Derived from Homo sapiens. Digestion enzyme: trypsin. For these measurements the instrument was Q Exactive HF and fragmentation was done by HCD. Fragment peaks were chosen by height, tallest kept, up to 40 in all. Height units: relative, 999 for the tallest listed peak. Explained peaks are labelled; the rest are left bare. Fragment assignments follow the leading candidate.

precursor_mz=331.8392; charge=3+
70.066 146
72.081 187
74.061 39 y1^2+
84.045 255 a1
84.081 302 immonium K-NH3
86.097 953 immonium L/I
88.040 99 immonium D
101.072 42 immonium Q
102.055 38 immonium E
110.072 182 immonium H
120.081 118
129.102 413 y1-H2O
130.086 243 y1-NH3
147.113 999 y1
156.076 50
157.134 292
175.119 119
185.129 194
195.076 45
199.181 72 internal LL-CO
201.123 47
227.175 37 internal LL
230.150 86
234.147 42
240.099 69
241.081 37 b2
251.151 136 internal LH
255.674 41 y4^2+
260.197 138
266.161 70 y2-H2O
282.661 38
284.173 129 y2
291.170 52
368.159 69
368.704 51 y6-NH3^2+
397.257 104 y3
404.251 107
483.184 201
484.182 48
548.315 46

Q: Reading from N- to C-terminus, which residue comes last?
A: K, that is, lysine.

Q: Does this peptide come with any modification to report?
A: Yes. On the peptide: cyclisation to pyroglutamate on the N-terminus.

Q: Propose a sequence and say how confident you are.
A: (pyro)-QEQDLLHK
Probability correct: 0.99
Also possible: none

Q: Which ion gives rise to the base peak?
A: It is y1 at m/z 147.113: the last residue (K), charge 1+.

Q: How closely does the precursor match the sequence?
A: The deviation from the calculated m/z of 331.8382 is +3.1 ppm.

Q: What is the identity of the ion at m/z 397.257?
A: The peak at m/z 397.257 is assigned to y3, which represents the last 3 residues (LHK), charge 1+.

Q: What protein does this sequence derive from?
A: Myb-binding protein 1A (MYBBP1A, Q9BQG0), residues 867 to 874.